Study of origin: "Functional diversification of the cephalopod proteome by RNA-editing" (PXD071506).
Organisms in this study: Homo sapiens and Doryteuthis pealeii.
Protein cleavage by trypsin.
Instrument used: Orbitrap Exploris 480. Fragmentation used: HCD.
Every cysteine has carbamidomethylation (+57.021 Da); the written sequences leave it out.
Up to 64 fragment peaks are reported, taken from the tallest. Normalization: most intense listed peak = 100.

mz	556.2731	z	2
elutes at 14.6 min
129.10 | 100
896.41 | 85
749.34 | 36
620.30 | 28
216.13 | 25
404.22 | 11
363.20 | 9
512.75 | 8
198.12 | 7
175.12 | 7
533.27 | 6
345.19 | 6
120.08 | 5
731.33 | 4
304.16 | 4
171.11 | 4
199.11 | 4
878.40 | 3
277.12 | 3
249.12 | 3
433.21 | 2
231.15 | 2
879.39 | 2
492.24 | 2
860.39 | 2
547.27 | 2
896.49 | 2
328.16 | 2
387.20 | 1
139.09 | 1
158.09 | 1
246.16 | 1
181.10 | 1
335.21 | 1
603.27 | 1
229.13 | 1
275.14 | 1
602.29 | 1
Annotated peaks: y1 at 175.12; y2 at 246.16; y4 at 404.22; y5 at 533.27; y6 at 620.30; y7 at 749.34; y8 at 896.41; y9++ at 512.75; b2 at 216.13; b3 at 363.20; b4 at 492.24; y1-NH3 at 158.09; y2-NH3 at 229.13; y4-NH3 at 387.20; y6-H2O at 602.29; y6-NH3 at 603.27; y7-H2O at 731.33; y8-H2O at 878.40; y8-NH3 at 879.39; b2-H2O at 198.12; b2-NH3 at 199.11; b3-H2O at 345.19; a3 at 335.21; precursor-H2O++ at 547.27; internal FE-CO at 249.12; internal FE at 277.12; imm F at 120.08
Suggested sequence: SKFESEGTAR - secure
Modifications: none; Precursor mass error: +1.0 ppm; Explained intensity: 68%; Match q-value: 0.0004; Source protein: Myosin heavy chain isoform C (MYH, G4V4Y8); Position in protein: 1373-1382; Neutral mass: 1110.532 Da